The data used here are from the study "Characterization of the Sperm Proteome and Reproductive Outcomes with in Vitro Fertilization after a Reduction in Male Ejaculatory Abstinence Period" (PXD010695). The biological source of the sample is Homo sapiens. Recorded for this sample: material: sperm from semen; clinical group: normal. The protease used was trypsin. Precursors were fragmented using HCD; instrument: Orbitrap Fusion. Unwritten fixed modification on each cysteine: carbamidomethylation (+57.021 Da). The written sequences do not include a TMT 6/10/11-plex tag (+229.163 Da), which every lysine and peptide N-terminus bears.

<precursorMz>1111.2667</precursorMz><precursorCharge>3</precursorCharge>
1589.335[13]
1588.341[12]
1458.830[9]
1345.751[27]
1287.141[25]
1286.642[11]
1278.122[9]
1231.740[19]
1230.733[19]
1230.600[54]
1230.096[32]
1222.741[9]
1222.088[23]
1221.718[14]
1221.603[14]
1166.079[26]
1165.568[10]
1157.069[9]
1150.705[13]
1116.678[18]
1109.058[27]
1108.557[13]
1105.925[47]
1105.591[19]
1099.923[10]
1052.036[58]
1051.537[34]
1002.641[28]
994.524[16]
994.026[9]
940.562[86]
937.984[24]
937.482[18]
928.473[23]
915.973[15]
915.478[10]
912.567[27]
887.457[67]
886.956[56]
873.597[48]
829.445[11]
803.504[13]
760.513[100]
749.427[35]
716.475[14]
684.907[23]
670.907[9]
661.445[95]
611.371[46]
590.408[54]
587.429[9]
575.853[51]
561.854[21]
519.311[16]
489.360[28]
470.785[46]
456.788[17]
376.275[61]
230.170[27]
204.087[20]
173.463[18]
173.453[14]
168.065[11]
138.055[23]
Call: KESHPLAFECDTLDNNEIVATIK
Posterior probability: 99%
PTMs: only the fixed ones | Molecular formula: C138[13C]12H242N33[15N]3O46S | Precursor error: +1.3 ppm | Matched intensity: 86% | Backbone bonds with an ion: 22 of 22 | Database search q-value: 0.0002 | Source protein: Sperm acrosome membrane-associated protein 1 (SPACA1, Q9HBV2) | Species: Homo sapiens | Precursor neutral mass: 3330.778 Da
Annotated peaks: 376.275 y1, 489.360 y2, 590.408 y3, 661.445 y4, 760.513 y5, 873.597 y6, 1002.641 y7, 1116.678 y8, 1230.733 y9, 1345.751 y10, 1458.830 y11, 587.429 b1, 716.475 b2, 803.504 b3, 940.562 b4, 470.785 b4²⁺, 519.311 b5²⁺, 1150.705 b6, 575.853 b6²⁺, 611.371 b7²⁺, 684.907 b8²⁺, 749.427 b9²⁺, 829.445 b10²⁺, 886.956 b11²⁺, 937.482 b12²⁺, 994.026 b13²⁺, 1051.537 b14²⁺, 1108.557 b15²⁺, 1165.568 b16²⁺, 1230.096 b17²⁺, 1286.642 b18²⁺, 928.473 b12-H2O²⁺, 1157.069 b16-NH3²⁺, 1278.122 b18-NH3²⁺, 912.567 a4, 1105.591 p-NH3³⁺, 230.170 intact tag, 887.457 b11²⁺ iso1, 937.984 b12²⁺ iso1, 994.524 b13²⁺ iso1, 1052.036 b14²⁺ iso1, 1105.925 p-NH3³⁺ iso1, 1109.058 b15²⁺ iso1, 1166.079 b16²⁺ iso1, 1230.600 b17²⁺ iso1, 1231.740 y9 iso1, 1287.141 b18²⁺ iso1